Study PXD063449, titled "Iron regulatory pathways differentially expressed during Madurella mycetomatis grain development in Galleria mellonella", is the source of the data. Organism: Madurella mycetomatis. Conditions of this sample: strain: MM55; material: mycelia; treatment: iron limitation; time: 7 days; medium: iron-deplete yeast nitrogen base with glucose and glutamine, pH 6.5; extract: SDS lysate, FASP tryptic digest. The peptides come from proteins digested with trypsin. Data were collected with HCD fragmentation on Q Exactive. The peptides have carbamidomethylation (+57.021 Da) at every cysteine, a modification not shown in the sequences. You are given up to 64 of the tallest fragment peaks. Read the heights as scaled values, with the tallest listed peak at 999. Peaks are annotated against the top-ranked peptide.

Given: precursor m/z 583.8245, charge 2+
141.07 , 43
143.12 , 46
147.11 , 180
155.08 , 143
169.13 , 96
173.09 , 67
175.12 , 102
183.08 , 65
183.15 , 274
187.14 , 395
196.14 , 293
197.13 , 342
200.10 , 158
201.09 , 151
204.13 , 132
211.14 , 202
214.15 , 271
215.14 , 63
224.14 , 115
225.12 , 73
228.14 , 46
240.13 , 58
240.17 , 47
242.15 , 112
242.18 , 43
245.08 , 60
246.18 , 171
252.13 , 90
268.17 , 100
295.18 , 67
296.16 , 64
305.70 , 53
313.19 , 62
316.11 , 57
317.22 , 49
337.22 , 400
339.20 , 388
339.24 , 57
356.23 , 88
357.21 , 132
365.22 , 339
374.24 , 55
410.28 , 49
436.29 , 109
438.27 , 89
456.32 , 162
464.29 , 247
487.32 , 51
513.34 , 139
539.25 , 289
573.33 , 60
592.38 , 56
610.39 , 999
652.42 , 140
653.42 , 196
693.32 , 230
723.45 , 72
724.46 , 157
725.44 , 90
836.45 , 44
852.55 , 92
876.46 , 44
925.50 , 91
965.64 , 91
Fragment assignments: 147.11 = y1, 246.18 = y2, 456.32 = y4, 513.34 = y5, 610.39 = y6, 305.70 = y6++, 925.50 = y9, 242.15 = b2, 313.19 = b3, 836.45 = y8-H2O, 224.14 = b2-H2O, 225.12 = b2-NH3, 295.18 = b3-H2O, 296.16 = b3-NH3, 539.25 = b5-H2O, 693.32 = b7-H2O, 214.15 = a2, 252.13 = internal PGP, 268.17 = internal GPI, 316.11 = internal AED, 365.22 = internal PGPI, 464.29 = internal PGPIV
Best match: QLAEDPGPIVK (confidence 0.99)
Mods: none | Formula: C52H87N13O17 | Calculated monoisotopic mass: 1165.6343 Da | Precursor mass error: +0.1 ppm | Backbone bonds with an ion: 7 of 10 | Protein match: acetylornithine transaminase (MMYC01_207938, A0A175W3Z3) | Specificity: one end was not made by the enzyme | Order not shown by the fragments: Q1-L2, E4-D5, P8-I9